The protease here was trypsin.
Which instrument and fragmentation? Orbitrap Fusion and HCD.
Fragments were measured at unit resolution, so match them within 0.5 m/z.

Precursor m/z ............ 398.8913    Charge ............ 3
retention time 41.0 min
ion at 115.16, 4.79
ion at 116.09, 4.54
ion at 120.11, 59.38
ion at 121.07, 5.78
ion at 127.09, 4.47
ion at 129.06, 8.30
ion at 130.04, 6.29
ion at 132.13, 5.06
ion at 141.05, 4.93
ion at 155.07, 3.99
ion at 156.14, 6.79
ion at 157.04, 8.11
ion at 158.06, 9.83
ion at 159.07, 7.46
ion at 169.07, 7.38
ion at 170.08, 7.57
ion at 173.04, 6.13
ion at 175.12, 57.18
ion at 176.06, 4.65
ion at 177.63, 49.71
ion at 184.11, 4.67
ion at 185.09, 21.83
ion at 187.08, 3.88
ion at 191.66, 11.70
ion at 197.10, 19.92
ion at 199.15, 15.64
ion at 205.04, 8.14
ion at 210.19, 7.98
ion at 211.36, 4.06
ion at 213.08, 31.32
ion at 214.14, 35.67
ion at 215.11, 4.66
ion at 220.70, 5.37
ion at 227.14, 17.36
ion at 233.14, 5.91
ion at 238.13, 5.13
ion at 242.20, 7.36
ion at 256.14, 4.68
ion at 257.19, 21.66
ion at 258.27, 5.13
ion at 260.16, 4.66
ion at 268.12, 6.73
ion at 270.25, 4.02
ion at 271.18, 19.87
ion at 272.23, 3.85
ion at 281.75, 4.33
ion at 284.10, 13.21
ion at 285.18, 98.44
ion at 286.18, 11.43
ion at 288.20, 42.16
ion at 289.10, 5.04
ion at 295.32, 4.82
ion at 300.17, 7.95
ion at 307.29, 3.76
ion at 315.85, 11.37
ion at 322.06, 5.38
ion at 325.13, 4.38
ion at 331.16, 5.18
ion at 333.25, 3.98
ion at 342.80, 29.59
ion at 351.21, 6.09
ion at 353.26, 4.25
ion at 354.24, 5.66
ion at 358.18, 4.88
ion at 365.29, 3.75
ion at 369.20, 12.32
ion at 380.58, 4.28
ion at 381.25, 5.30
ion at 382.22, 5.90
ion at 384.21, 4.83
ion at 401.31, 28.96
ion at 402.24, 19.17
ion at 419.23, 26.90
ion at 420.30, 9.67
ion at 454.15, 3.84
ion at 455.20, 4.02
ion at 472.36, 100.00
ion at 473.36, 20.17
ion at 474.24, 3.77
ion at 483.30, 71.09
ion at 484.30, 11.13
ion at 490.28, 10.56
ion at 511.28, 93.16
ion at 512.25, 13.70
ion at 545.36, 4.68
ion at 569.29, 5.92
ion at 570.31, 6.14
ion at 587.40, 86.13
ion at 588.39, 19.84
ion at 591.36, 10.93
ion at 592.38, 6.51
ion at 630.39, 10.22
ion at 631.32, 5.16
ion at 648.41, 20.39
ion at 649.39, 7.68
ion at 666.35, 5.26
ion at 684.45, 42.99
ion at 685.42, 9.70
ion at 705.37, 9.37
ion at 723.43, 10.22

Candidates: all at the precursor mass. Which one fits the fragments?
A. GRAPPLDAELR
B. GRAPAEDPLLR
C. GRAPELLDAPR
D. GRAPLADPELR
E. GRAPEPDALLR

Option: E; peptide: GRAPEPDALLR. b and y ions matched: 10 for A, 11 for B, 13 for C, 10 for D and 16 for E.

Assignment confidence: high
Explained peaks:
mz,ion
472.36,y4
285.18,b3
511.28,b5
587.40,y5
175.12,y1
684.45,y6
288.20,y2
214.14,b2
342.80,y6++
401.31,y3
257.19,a3
473.36,y4 isotope
197.10,b2-NH3
271.18,y2-NH3
588.39,y5 isotope
512.25,b5 isotope
191.66,b4++
723.43,b7
685.42,y6 isotope
705.37,b7-H2O
382.22,b4